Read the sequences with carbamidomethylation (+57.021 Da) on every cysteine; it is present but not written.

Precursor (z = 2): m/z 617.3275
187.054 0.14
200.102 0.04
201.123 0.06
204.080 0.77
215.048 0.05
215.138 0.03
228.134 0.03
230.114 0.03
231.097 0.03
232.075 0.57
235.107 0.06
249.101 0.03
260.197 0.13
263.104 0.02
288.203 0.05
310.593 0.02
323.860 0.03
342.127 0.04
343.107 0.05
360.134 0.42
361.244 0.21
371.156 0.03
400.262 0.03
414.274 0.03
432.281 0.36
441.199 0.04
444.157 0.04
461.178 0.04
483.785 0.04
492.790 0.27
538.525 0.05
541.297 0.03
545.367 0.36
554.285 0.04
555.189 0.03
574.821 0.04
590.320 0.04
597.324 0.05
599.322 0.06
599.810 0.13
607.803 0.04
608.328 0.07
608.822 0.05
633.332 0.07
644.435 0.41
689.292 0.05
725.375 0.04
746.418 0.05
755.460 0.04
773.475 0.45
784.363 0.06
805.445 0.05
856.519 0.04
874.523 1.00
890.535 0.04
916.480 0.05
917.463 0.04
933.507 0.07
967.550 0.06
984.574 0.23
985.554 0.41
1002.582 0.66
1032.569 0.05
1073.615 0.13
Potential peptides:
- CAQTEVIATLK [secure, 99%]
Mods: only the fixed ones; Molecular formula: C52H92N14O18S; Calculated monoisotopic mass: 1232.6435 Da; Error: -2.5 ppm; Intensity explained: 80%; Bonds covered: 9 of 10; Neutral mass: 1232.640 Da
Annotated peaks: {"260.20": "y2", "361.24": "y3", "432.28": "y4", "545.37": "y5", "644.44": "y6", "773.48": "y7", "874.52": "y8", "1002.58": "y9", "1073.62": "y10", "232.08": "b2", "360.13": "b3", "461.18": "b4", "689.29": "b6", "414.27": "y4-H2O", "755.46": "y7-H2O", "856.52": "y8-H2O", "984.57": "y9-H2O", "985.55": "y9-NH3", "492.79": "y9-H2O^2", "342.13": "b3-H2O", "343.11": "b3-NH3", "444.16": "b4-NH3", "784.36": "b7-H2O", "204.08": "a2", "608.33": "precursor-H2O^2", "200.10": "internal AQ", "215.14": "internal TL", "230.11": "internal QT", "231.10": "internal TE"}

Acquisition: Organism: Homo sapiens. The sample: material: exosomes (extracellular vesicles) from AML blasts; clinical group: acute myeloid leukemia; method: LC-MS/MS, Q Exactive. How were the ions fragmented? By HCD.